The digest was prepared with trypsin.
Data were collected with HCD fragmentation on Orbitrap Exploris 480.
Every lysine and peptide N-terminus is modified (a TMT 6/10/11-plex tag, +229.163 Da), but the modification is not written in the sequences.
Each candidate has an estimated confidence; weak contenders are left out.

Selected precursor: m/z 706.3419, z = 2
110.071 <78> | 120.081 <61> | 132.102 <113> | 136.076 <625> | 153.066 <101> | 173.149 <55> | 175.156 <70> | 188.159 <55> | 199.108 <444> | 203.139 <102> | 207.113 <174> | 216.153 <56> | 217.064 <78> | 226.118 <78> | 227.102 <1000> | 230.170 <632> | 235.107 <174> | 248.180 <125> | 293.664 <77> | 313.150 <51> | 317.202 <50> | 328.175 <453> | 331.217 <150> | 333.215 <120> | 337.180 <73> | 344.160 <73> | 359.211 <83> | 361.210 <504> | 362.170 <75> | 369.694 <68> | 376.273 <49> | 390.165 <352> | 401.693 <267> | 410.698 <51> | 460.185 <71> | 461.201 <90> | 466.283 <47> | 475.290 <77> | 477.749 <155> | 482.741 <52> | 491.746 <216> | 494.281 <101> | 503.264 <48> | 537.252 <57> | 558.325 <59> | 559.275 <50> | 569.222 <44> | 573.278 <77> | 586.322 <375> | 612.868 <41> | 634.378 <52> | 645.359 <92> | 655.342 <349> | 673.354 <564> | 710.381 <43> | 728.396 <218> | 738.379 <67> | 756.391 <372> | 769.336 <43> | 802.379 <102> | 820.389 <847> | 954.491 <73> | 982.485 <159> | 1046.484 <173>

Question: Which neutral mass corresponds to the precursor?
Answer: In daltons, 1410.669, from (m/z − 1.00728) × 2.

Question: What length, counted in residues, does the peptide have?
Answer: 10 residues in total.

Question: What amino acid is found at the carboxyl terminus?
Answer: Leucine or isoleucine, symbol L/I.

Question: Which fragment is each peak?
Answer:
- y1, 132.102
- imm Y, 136.076
- y2, 203.139
- cleaved tag, 230.170
- internal-PQS, 313.150
- a1, 333.215
- b1, 361.210
- internal-PEY, 390.165
- internal-PQSM[Oxidation], 460.185
- internal-PEYA, 461.201
- a3, 558.325
- b3, 586.322
- a4, 645.359
- b4-H2O, 655.342
- b4, 673.354
- b5-CH4SO, 756.391
- b5-H2O, 802.379
- b5, 820.389
- b7-CH4SO, 982.485
- b7, 1046.484

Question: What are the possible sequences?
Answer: MPQSM[Oxidation]PEYAL
Assignment confidence: 0.99

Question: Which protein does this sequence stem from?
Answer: Lon protease homolog 2, peroxisomal (LONP2, Q86WA8), residues 300 to 309.